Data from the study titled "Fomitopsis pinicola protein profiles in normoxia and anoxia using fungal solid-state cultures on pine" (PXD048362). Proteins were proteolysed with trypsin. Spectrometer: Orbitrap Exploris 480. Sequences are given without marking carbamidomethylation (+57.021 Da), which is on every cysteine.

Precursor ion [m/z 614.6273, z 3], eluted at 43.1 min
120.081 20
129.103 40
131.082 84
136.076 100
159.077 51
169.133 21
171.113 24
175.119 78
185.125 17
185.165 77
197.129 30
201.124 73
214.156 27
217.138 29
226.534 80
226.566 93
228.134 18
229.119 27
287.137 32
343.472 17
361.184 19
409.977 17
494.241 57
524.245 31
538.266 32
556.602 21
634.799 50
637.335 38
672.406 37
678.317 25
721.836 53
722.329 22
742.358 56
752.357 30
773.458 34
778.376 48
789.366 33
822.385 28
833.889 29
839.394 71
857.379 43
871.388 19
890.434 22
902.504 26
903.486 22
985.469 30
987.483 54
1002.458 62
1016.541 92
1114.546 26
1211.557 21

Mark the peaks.
- a2, 131.082
- y1, 175.119
- b9-H2O, 839.394
- y6, 742.358
- y13^2+, 721.836
- b2, 159.077
- y11^2+, 634.799
- y14^2+, 778.376
- y7, 857.379
- y4, 538.266
- b3, 287.137
- y8, 985.469
- y15-NH3^2+, 833.889
- y12^2+, 678.317
- y10, 1211.557
- immonium F, 120.081

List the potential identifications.
- SAQLSSGPEKDGFTFDR, secure, 99%

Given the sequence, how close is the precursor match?
m/z calculated: 614.6270. Resulting error: +0.5 ppm.

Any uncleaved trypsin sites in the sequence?
The enzyme failed to cut after K10, giving a count of 1.

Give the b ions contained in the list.
b2 and b3.

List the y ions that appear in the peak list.
y1, y4, y6, y7, y8, y10, y11, y12, y13 and y14.